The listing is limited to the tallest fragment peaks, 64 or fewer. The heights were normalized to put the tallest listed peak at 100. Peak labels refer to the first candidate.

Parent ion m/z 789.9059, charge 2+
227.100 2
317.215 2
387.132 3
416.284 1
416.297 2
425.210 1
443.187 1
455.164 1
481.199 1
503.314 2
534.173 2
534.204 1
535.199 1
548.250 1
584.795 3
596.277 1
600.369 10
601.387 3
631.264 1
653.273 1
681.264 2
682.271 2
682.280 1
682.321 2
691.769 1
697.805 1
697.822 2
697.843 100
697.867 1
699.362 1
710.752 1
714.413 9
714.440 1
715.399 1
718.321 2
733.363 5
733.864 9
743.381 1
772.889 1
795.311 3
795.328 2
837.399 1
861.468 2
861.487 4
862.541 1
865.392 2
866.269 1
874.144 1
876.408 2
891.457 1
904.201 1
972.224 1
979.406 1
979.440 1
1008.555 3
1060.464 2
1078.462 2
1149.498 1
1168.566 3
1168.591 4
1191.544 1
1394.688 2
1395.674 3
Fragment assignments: y3 = 317.215, y4 = 416.284, y5 = 503.314, y6 = 600.369, y7 = 714.413, y8 = 861.487, y9 = 1008.555, y10 = 1168.591, y10²⁺ = 584.795, y12 = 1394.688, y12²⁺ = 697.843, y13²⁺ = 733.363, b6 = 718.321, b7 = 865.392, b8 = 979.440, a7 = 837.399, internal PEC[+57.0215] = 387.132, internal PEC[+57.0215]F = 534.204, internal PEC[+57.0215]FFN = 795.311, y13²⁺ 13C = 733.864
Proposed peptide: LAPEC[+57.0215]FFNPSVIGK
Posterior probability: 99%
PTMs: carbamidomethylation on C5 | Elemental formula: C73H111N17O20S | Explained intensity: 73% | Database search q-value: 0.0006 | Source protein: Actin, cytoplasmic 2 (NEF87_003313, A0ABY6HUK8) | Peptide ends: one end was not made by the enzyme | Residues whose order the peaks leave open: P3-E4, I12-K14

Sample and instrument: Species: Candidatus Lokiarchaeum ossiferum. Sample details: material: formaldehyde-crosslinked cell lysate; treatment: anti-Lokiactin antibody pull-down; extract: immunoprecipitation, on-bead digest. Digestion: trypsin. Note that the instrument was timsTOF HT.